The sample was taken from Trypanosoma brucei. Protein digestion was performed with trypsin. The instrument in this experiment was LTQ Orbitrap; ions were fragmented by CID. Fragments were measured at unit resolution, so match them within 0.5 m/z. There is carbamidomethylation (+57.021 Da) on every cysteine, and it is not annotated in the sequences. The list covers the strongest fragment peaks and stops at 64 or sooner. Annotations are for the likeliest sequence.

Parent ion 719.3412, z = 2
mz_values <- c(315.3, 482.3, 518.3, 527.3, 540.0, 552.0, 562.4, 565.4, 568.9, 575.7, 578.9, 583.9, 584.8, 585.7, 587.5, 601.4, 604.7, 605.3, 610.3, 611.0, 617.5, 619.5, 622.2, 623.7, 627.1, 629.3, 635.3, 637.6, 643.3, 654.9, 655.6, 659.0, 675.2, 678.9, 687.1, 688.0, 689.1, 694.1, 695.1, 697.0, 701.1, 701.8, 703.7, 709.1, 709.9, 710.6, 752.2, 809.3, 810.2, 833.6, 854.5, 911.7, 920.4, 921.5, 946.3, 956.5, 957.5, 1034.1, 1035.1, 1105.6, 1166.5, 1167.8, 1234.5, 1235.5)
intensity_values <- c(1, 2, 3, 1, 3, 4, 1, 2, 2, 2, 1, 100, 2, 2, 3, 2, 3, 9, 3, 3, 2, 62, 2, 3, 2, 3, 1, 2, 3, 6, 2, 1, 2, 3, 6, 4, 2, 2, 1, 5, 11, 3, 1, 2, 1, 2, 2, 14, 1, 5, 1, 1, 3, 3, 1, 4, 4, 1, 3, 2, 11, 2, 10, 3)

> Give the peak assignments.
518.3 y5 | 605.3 y6 +S | 809.3 y8 +GF | 956.5 y9 +M[+15.9949] | 1166.5 y11 +PL | 583.9 y11^2+ | 619.5 y12^2+ +A | 629.3 b6 | 920.4 b9 +GFS | 1234.5 b12 +NAE | 610.3 y12-H2O^2+ | 810.2 y8 13C | 1235.5 b12 13C

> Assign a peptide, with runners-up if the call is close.
AEAPLM[+15.9949]GFSNAEGK
Confidence: confident
Next best: nothing close

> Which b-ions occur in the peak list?
b6, b9 and b12.

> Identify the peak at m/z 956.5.
That's y9 at m/z 956.5, in other words the last 9 residues (MGFSNAEGK), charge 1+.

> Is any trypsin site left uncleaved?
No site was missed.

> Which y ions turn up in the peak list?
y5, y6, y8, y9, y11 and y12.